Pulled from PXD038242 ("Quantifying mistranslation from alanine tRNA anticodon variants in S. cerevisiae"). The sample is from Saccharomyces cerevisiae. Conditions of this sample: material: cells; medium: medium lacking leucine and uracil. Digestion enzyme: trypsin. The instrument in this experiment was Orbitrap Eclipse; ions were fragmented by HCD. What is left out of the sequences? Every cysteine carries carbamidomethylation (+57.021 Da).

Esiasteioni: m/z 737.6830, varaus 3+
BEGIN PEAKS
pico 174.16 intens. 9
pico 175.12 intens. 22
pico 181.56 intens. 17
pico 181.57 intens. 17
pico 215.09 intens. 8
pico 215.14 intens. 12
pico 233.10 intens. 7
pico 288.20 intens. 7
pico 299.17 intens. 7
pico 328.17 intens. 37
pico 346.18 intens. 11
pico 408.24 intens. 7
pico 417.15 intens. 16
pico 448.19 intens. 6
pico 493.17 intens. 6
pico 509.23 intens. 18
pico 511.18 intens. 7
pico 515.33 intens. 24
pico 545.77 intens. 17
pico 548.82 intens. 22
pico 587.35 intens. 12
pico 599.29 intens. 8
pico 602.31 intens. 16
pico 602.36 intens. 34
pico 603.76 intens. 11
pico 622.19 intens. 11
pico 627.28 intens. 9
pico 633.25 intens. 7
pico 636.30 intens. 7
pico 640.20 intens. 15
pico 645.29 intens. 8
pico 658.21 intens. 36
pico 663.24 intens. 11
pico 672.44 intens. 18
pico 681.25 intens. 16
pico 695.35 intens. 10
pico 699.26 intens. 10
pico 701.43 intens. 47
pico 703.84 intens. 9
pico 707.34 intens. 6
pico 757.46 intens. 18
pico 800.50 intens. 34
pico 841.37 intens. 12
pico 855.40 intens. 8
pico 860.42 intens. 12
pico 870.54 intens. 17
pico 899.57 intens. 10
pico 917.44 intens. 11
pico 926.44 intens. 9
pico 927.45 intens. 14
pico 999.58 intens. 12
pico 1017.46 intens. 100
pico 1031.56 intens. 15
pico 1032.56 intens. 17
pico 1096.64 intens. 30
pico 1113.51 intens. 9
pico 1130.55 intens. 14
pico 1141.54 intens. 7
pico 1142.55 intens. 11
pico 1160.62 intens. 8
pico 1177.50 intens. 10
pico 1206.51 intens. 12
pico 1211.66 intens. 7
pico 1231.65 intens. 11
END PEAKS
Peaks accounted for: 175.12 y(1); 288.20 y(2); 587.35 y(4); 757.46 y(5); 870.54 y(6); 999.58 y(7); 1096.64 y(8); 548.82 y(8)^2; 1211.66 y(9); 511.18 b(4); 699.26 b(6); 493.17 b(4)-H2O; 681.25 b(6)-H2O
Peptide matches: {"EHDESTPGM(+15.99)DPELK(+42.01)K(+42.01)ELR": "85%"}
Molecular formula: C92H147N25O36S
Precursor mass error: +5.0 ppm
Share of listed intensity explained: 19%
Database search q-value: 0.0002
Protein's organism: Saccharomyces cerevisiae
Neutral mass: 2210.027 Da
Stretches of unproven order: E1-E4, S5-T6, P7-M9, K15-E16